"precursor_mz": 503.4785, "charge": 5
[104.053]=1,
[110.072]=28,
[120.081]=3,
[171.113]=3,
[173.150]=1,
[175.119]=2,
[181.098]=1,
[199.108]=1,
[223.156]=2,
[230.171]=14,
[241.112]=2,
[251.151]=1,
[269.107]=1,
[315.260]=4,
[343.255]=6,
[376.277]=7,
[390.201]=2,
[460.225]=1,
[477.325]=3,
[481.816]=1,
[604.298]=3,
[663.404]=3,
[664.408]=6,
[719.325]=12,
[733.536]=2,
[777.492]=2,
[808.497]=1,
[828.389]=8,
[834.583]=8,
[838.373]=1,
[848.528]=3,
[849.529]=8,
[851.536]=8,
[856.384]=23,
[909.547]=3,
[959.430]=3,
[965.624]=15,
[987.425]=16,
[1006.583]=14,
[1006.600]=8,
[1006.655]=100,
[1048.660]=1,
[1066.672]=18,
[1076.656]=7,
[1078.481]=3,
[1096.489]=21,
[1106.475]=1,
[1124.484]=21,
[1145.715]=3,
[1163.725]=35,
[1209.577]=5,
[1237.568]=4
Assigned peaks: 104.053 is imm M, 110.072 is imm H, 171.113 is internal-PT-CO, 181.098 is internal-PT-H2O, 199.108 is internal-PT, 223.156 is internal-HL-CO, 230.171 is cleaved tag, 241.112 is internal-HM-CO, 251.151 is internal-HL, 269.107 is internal-HM, 376.277 is y1, 390.201 is b1, 604.298 is b3, 719.325 is b4, 733.536 is y2, 828.389 is a5, 834.583 is y3, 838.373 is b5-H2O, 856.384 is b5, 959.430 is a6, 965.624 is y4, 987.425 is b6, 1048.660 is y5-H2O, 1066.672 is y5, 1096.489 is a7, 1106.475 is b7-H2O, 1124.484 is b7, 1145.715 is y6-H2O, 1163.725 is y6, 1209.577 is a8, 1237.568 is b8
Best candidate: (tmt)-C(cam)VDDHMHLIPTMTK(tmt)K(tmt)
Probability: 0.99
Mods: a TMT 6/10/11-plex tag on the N-terminus, carbamidomethylation on C1, a TMT 6/10/11-plex tag on K14 and a TMT 6/10/11-plex tag on K15 | Elemental formula: C101[13C]12H188N25[15N]3O29S3 | Explained intensity: 59% | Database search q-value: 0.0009 | Measured neutral mass: 2512.356 Da

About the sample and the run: Organism(s): Homo sapiens. The sample: strain: iPSC line with NKX2-1 GFP and SFTPC tdTomato reporters; material: iPSC-derived alveolar epithelial type 2 cells; genotype: doxycycline-inducible KRAS G12D in AAVS1; extract: whole proteome; tmt mix: doxycycline vs vehicle. The protein sample was treated with trypsin for digestion. Instrument = Q Exactive HF-X. Charge deconvolution was applied to those fragments whose charge was readable.